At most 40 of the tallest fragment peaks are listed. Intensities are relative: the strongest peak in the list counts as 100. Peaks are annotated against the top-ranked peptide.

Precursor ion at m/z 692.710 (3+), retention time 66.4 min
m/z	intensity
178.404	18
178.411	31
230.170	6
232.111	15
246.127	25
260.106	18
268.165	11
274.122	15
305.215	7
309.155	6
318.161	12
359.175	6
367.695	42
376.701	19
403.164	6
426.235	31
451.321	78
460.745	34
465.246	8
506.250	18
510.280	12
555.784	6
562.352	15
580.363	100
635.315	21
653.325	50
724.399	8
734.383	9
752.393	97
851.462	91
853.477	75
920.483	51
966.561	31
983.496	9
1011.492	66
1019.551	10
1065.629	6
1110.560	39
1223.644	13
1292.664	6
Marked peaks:
451.321 y1 +K[TMTpro]
580.363 y2 +E
853.477 y4 +C[Carbamidomethyl]L
966.561 y5 +I
1065.629 y6 +V
465.246 b1 +[TMTpro]-C[Carbamidomethyl]
653.325 b3 +ST
752.393 b4 +V
851.462 b5 +V
1011.492 b6 +C[Carbamidomethyl]
1110.560 b7 +V
1223.644 b8 +I
562.352 y2-H2O
635.315 b3-H2O
734.383 b4-H2O
724.399 a4
983.496 a6
232.111 int. VC[Carbamidomethyl]-CO
246.127 int. IC[Carbamidomethyl]-CO
260.106 int. VC[Carbamidomethyl]
274.122 int. IC[Carbamidomethyl]
359.175 int. VVC[Carbamidomethyl]
403.164 int. C[Carbamidomethyl]LE
305.215 whole tag
Best match: [TMTpro]-C[Carbamidomethyl]STVVC[Carbamidomethyl]VIC[Carbamidomethyl]LEK[TMTpro]
Confidence: confident, 99%
Could also be: nothing close
Formula: C76[13C]14H156N18[15N]4O26S3; Intensity explained: 72%; Bonds covered: 9 of 11; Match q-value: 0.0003; Protein: Zinc finger HIT domain-containing protein 3 (ZNHIT3, Q15649); Residues: 6-17; Residues the ladder does not order: S2-T3, C9-L10

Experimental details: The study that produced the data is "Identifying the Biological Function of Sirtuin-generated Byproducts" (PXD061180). The sample comes from Homo sapiens. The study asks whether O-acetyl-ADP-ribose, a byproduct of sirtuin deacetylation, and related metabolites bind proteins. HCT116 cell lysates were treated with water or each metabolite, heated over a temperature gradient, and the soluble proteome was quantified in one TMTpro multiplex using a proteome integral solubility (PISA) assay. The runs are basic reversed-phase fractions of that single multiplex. Recorded for this sample: strain: HCT116; material: cell lysate; extract: soluble fraction after 48-58 °C heat gradient; multiplexed treatments: water control, O-acetyl-ADP-ribose, ADP-ribose, nicotinamide, NAD, AMP (1 mM each). The proteins underwent trypsin digestion. Tandem mass spectra were obtained on Orbitrap Fusion Lumos by means of HCD fragmentation.